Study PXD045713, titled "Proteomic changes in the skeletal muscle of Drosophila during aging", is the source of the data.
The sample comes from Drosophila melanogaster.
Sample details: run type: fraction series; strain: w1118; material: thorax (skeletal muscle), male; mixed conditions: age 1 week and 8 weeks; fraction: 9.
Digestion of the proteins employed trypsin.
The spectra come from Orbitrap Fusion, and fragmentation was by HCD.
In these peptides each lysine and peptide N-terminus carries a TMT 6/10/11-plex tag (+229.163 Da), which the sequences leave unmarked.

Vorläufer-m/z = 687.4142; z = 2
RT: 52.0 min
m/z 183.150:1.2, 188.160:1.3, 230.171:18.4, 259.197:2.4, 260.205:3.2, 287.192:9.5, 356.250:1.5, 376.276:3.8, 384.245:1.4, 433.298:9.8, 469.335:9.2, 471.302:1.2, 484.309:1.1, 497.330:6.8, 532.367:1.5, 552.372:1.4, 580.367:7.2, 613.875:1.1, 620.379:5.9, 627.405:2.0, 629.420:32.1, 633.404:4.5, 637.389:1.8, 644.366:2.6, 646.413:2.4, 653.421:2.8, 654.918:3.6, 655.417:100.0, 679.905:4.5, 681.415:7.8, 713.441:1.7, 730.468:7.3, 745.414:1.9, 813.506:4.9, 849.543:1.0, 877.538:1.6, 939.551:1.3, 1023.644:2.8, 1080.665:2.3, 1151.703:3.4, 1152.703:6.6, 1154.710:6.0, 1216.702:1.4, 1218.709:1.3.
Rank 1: GPLM(ox)TPVGK (secure)
Mods: oxidation on M4 | Molecular formula: C56[13C]8H110N12[15N]2O16S | Mass error: -1.1 ppm | Cleavages seen: 8 of 8 | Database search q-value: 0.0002 | Protein: Probable isocitrate dehydrogenase [NAD] subunit alpha, mitochondrial (Idh3a, Q9VWH4)
What each peak is: cleaved tag = 230.171, a1 = 259.197, b1 = 287.192, a2 = 356.250, y1 = 376.276, b2 = 384.245, y2 = 433.298, a3 = 469.335, b3 = 497.330, y3 = 532.367, b4-CH4SO = 580.367, y4 = 629.420, b4 = 644.366, prec-CH4SO++ = 655.417, b5-CH4SO = 681.415, y5-NH3 = 713.441, y5 = 730.468, b5 = 745.414, y6-CH4SO = 813.506, b7-CH4SO = 877.538, y8-CH4SO = 1023.644